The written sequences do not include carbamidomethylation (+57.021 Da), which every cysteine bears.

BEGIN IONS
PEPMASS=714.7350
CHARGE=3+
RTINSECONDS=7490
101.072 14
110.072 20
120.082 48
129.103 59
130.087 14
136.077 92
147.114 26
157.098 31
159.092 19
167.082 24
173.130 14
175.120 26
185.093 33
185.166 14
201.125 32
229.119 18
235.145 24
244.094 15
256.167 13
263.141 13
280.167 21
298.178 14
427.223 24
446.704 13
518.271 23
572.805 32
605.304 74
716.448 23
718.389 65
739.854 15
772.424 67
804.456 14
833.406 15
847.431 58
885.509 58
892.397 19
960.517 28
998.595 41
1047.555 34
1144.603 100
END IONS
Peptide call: KISSIQDILPSLELSNQTR
Confidence: almost certain, 99%
Modifications: none; Chemical formula: C92H160N26O32; Calculated mass: 2141.1692 Da; Explained intensity: 68%; Backbone bonds with an ion: 10 of 18; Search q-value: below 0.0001; From protein: Heat shock protein 60, mitochondrial (HSP60, O74261); Taxon: Candida albicans; Neutral mass: 2141.183 Da; Order not shown by the fragments: K1-D7, N16-T18
Fragment matches:
101.072 → imm. Q
157.098 → int PS-CO
167.082 → int PS-H2O
173.130 → int IS-CO
175.120 → y1
185.093 → int PS
201.125 → int IS
229.119 → int DI
244.094 → int QD
256.167 → b5-H2O(2+)
280.167 → int LPS-H2O
298.178 → int LPS
427.223 → int PSLE
518.271 → y4
572.805 → y10(2+)
605.304 → y5
718.389 → y6
772.424 → b7
804.456 → b15-NH3(2+)
847.431 → y7
885.509 → b8
960.517 → y8
998.595 → b9
1047.555 → y9
1144.603 → y10

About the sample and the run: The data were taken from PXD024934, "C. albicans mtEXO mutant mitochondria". The sample originates from Candida albicans. Experimental condition: material: isolated mitochondria; extract: FASP trypsin digest. Digestion protease: trypsin. Note that the data were acquired on LTQ Orbitrap Elite with HCD fragmentation.